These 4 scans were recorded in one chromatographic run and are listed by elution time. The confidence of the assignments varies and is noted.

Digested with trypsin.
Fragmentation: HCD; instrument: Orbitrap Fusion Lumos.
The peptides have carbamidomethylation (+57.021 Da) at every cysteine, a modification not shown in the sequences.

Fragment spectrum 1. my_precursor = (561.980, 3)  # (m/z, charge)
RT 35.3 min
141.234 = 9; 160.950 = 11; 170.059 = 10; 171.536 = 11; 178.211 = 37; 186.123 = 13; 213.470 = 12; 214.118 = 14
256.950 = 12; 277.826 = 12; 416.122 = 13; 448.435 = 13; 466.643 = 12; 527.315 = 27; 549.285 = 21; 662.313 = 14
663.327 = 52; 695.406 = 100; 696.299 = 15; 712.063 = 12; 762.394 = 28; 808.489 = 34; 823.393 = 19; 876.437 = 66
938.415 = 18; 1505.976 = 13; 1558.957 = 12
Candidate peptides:
  GELKVPAINVNDSVTK (confidence 0.90)
Share of listed intensity explained: 58%
Peak assignments:
b7 695.406
y8 876.437
y6 663.327
b8 808.489
y7 762.394
b5 527.315
y5 549.285
int NV 214.118
int NV-CO 186.123

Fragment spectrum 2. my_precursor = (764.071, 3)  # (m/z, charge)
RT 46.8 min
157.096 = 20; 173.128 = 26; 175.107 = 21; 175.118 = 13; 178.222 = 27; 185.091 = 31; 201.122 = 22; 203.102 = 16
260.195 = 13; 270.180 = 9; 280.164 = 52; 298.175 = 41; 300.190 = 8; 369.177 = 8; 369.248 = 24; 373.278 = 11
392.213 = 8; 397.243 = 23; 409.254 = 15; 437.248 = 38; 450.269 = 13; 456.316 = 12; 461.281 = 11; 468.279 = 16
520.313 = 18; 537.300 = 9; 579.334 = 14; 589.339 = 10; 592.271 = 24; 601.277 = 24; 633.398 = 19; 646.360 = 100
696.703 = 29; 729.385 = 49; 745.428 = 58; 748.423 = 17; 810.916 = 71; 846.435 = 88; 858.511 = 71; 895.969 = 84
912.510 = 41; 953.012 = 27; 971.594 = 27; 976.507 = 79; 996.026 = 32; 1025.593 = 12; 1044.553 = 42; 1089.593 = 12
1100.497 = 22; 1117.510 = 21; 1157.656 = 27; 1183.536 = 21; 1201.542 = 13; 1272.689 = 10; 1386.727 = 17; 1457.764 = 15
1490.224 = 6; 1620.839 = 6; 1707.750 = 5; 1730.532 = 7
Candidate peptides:
  TTPSIVAYANDGEILVGQSAKR (confidence 0.99)
Share of listed intensity explained: 67%
Peak assignments:
y6 646.360
y16++ 846.435
y17++ 895.969
y8 858.511
y15++ 810.916
y7 745.428
int PSI-H2O 280.164
y14++ 729.385
y20++ 1044.553
int PSI 298.175
y19++ 996.026
b2-H2O 185.091
y20+++ 696.703
y11 1157.656
y9 971.594
int SI-CO 173.128
int PSIV 397.243
int SI 201.122
a2 175.107
int VG 157.096
y13 1386.727
int PSIVA 468.279
b2 203.102
y14 1457.764
y11++ 579.334
y1 175.118
y4 461.281
y12 1272.689
y5 589.339
int LVG 270.180
b4-H2O 369.177
int SIV 300.190
y15 1620.839

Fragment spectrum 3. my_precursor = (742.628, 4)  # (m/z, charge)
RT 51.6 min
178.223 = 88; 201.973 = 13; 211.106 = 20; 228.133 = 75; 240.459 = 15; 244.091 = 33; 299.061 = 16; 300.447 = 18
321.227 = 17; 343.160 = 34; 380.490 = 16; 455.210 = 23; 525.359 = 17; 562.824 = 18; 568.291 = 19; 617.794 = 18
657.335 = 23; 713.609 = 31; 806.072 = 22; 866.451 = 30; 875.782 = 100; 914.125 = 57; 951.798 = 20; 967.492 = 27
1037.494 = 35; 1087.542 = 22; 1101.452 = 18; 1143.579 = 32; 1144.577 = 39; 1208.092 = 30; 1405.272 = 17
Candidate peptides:
  VQDPLEIVGLRDTTTTTCTGVEMFRK (confidence 0.90)
Share of listed intensity explained: 53%
Peak assignments:
y23+++ 875.782
b2 228.133
y24+++ 914.125
y18++ 1037.494
b3 343.160
int QD 244.091
y20++ 1143.579
y7 866.451
y21++ 1208.092
y8 967.492
int DPLE 455.210
b2-NH3 211.106

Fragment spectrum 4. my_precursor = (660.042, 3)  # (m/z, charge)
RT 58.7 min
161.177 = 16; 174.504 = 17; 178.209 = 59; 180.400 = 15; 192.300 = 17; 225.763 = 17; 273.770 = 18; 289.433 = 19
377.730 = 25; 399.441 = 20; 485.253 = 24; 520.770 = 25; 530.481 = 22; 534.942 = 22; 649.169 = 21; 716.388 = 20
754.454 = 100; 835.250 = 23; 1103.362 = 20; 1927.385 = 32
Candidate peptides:
  FVEPTPVQAAAIPLALQGR (confidence 0.60)
Peak assignments:
y7 754.454
y7++ 377.730